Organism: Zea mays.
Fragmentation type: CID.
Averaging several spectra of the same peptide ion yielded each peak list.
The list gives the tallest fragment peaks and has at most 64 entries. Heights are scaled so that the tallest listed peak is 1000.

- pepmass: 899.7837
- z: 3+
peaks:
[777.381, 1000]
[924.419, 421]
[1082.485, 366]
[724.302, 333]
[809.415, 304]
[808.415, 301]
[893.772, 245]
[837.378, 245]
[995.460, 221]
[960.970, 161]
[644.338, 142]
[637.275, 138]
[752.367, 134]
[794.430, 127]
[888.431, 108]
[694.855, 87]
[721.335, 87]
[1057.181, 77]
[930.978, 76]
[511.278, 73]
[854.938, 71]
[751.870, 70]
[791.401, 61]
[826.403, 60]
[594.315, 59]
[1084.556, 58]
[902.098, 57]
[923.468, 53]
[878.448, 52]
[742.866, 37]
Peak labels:
y6 637.275
y7 +S 724.302
y8 +L 837.378
y9 +S 924.419
y10 +A 995.460
y11 +S 1082.485
y19^2 960.970
b6 777.381
b11^2 644.338
b12^2 +T 694.855
b13^2 +N 751.870
b14^2 +L 808.415
b17^2 +SAS 930.978
b13-H2O^2 742.866
b16-H2O^2 878.448
p-H2O^3 893.772
internal PTQLA 511.278
Matches:
#1 KDSWFIPTQLATNLSASLSDSSSNK	very likely
Modifications: none; Bonds covered: 10 of 24